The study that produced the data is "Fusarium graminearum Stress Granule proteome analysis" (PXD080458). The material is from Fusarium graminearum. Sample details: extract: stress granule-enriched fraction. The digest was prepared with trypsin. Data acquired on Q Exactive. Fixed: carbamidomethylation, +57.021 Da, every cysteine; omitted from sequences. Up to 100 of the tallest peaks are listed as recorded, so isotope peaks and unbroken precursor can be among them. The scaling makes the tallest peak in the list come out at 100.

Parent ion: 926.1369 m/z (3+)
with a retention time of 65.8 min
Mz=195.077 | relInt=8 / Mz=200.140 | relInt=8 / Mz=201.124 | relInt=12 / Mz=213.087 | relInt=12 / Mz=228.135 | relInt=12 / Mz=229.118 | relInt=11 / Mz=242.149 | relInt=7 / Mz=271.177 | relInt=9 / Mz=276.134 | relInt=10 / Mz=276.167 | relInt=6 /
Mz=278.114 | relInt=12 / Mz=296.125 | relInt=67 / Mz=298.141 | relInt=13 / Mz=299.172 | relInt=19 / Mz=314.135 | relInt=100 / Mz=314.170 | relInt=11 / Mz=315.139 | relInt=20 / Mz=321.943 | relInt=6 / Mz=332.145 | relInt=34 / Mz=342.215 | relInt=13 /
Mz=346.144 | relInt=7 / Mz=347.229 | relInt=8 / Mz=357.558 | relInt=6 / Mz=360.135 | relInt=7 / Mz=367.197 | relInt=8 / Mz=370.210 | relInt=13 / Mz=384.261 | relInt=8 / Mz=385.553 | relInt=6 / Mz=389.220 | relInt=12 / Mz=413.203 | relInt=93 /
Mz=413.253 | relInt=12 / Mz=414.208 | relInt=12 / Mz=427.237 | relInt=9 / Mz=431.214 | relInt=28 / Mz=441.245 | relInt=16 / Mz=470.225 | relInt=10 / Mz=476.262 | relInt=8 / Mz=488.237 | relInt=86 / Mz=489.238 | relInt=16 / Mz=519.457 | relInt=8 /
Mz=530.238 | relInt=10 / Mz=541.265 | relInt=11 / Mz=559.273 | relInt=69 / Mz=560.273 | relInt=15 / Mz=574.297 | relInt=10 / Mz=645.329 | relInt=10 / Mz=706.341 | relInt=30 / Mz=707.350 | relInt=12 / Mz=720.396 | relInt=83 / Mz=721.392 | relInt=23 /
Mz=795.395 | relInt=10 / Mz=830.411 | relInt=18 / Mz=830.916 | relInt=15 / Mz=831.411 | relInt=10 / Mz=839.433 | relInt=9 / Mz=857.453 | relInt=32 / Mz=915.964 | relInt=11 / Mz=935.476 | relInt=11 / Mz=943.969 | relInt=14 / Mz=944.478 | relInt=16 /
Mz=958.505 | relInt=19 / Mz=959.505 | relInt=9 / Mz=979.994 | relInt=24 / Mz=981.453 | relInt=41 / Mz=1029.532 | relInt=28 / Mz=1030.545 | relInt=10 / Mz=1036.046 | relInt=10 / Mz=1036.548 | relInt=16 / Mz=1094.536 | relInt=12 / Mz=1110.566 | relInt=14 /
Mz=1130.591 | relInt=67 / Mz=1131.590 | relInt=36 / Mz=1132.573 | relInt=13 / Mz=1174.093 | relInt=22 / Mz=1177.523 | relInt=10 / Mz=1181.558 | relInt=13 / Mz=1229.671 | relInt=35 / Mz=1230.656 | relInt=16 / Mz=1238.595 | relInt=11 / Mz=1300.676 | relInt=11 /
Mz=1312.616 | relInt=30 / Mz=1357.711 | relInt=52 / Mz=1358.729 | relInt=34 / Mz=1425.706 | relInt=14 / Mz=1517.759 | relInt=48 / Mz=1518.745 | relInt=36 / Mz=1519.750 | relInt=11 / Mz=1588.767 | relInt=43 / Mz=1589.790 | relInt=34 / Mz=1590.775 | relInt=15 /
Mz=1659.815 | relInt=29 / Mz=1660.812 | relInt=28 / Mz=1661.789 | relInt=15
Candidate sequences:
#1 (+42.01)-STTVGAFIAGGIAACGAVTATHPFETVK: 99%
Calculated monoisotopic mass: 2775.3902 Da; Error: -0.5 ppm; Bond coverage: 19 of 27; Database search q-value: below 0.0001; Source protein: Mitochondrial oxaloacetate transport protein (FUG_LOCUS465475, A0A4U9ES36); Position in protein: 2-29; Taxon: Gibberella zeae; Order not fixed by the main ion series: S1-T3, I8-A9, G10-I12, P23-F24, T26-K28
Ions assigned: 314.135 = b3-H2O, 413.203 = b4-H2O, 488.237 = b5, 720.396 = y6, 559.273 = b6, 1130.591 = y10, 1357.711 = y13, 1517.759 = y14, 1588.767 = y15, 1131.590 = y10 M+1, 1229.671 = y11, 332.145 = b3, 857.453 = y7, 706.341 = b7, 1659.815 = y16, 431.214 = b4, 1660.812 = y16 M+1, 1029.532 = y9, 315.139 = b3-H2O M+1, 958.505 = y8, 299.172 = int IAGG, 830.411 = y16^2, 489.238 = b5 M+1, 944.478 = y19^2 M+1, 1036.548 = y21^2 M+1, 560.273 = b6 M+1, 830.916 = y16^2 M+1, 943.969 = y19^2, 228.135 = int VGA, 389.220 = int GAFI, 213.087 = b2-H2O, 707.350 = b7 M+1, 414.208 = b4-H2O M+1, 201.124 = int TV, 935.476 = y19-NH3^2, 541.265 = b6-H2O, 1300.676 = y12, 276.134 = int GAF, 831.411 = y16^2 M+2, 470.225 = b5-H2O, 1036.046 = y21^2, 959.505 = y8 M+1, 839.433 = y7-H2O, 476.262 = y4, 347.229 = y3, 360.135 = int AACG, 242.149 = int IAG